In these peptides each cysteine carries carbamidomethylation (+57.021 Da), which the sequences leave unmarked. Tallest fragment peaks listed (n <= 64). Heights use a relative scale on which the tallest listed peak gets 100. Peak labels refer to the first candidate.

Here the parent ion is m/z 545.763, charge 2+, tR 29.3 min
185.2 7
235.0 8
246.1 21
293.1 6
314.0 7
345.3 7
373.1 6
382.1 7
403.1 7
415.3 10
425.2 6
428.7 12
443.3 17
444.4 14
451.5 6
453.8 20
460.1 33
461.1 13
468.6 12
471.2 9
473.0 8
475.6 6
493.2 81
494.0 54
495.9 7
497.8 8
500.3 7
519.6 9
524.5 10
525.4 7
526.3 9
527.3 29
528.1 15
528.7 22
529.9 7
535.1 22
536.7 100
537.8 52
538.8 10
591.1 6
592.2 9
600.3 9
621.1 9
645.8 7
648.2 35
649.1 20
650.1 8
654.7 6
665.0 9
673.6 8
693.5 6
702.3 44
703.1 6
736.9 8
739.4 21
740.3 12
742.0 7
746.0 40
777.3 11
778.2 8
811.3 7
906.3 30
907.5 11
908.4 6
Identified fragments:
y2 246.1
y4 460.1
y6 648.2
y7 777.3
y8 906.3
y8++ 453.8
b3 314.0
b4 443.3
b5 500.3
b4-H2O 425.2
precursor-H2O++ 536.7
y4 13C 461.1
y8 13C 907.5
Top candidate: LAEEGMDVAR
Posterior probability: 0.99
Formula: C44H75N13O17S
Theoretical neutral mass: 1089.5125 Da

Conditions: The protease used was trypsin. How were the ions fragmented? By CID. Fragment m/z values are accurate only to about 0.5.